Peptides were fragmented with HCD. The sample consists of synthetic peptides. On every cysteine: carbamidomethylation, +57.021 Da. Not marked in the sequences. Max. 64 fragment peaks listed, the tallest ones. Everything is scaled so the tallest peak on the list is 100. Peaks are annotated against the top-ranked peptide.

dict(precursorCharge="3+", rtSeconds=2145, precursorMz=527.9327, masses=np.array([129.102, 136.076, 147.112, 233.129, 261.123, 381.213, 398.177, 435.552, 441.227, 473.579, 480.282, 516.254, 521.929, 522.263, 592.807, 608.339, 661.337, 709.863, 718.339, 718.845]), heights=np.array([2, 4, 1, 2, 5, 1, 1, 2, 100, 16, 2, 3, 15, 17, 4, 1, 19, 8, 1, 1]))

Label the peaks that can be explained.
- y(1) +K, 147.112
- y(3) +FS, 381.213
- y(4) +V, 480.282
- y(5) +Q, 608.339
- y(9)(2+), 592.807
- y(10)(2+) +H, 661.337
- y(10)(3+), 441.227
- y(11)(2+) +P, 709.863
- y(11)(3+), 473.579
- b(2) +YP, 261.123
- b(11)(2+), 718.339
- y(1)-H2O, 129.102
- a(2), 233.129
- precursor-H2O(3+), 521.929
- imm. Y, 136.076
- precursor-H2O(3+) 13C, 522.263
- b(11)(2+) 13C, 718.845

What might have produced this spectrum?
#1 YPHFKDWQVFSK	0.99